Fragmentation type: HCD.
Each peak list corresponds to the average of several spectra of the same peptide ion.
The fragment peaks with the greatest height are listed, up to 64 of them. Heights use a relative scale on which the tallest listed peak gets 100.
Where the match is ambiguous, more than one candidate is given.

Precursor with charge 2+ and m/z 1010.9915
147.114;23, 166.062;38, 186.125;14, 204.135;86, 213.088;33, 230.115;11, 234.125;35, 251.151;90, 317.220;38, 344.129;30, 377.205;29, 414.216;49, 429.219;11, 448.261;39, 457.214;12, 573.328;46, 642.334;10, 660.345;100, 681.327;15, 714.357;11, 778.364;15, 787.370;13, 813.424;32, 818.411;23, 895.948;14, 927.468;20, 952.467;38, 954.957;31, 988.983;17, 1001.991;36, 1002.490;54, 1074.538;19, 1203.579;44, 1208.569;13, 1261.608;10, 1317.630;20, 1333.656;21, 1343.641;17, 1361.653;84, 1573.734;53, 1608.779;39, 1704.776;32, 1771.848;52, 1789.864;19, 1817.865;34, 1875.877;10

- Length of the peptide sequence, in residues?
  It contains 18 residues.

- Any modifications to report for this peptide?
  No, none to report.

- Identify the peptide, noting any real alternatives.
  TENNRVVNFEGTPDMIGK - 99%

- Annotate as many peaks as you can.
  147.114 (y1) | 186.125 (y2-H2O) | 204.135 (y2) | 213.088 (b2-H2O) | 317.220 (y3) | 344.129 (internal PDM) | 448.261 (y4) | 457.214 (internal PDMI) | 642.334 (y6-H2O) | 660.345 (y6) | 681.327 (b12²⁺) | 714.357 (b6) | 778.364 (b14-H2O²⁺) | 787.370 (b14²⁺) | 813.424 (b7) | 818.411 (y8) | 895.948 (y16²⁺) | 927.468 (b8) | 1001.991 (precursor-H2O²⁺) | 1002.490 (precursor-NH3²⁺) | 1074.538 (b9) | 1203.579 (b10) | 1208.569 (y11) | 1333.656 (a12) | 1343.641 (b12-H2O) | 1361.653 (b12) | 1573.734 (b14) | 1704.776 (b15) | 1789.864 (a16) | 1817.865 (b16)

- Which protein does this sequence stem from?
  tRNA-2-methylthio-N(6)-dimethylallyladenosine synthase (miaB, P0AEI1), residues 404 to 421.

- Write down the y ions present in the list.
  y1, y2, y3, y4, y6, y8, y11 and y16.

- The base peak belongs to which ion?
  It is y6 at m/z 660.345: the last 6 residues (PDMIGK), charge 1+.

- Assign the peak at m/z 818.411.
  Ion y8 is the peak at m/z 818.411: the last 8 residues (GTPDMIGK), charge 1+.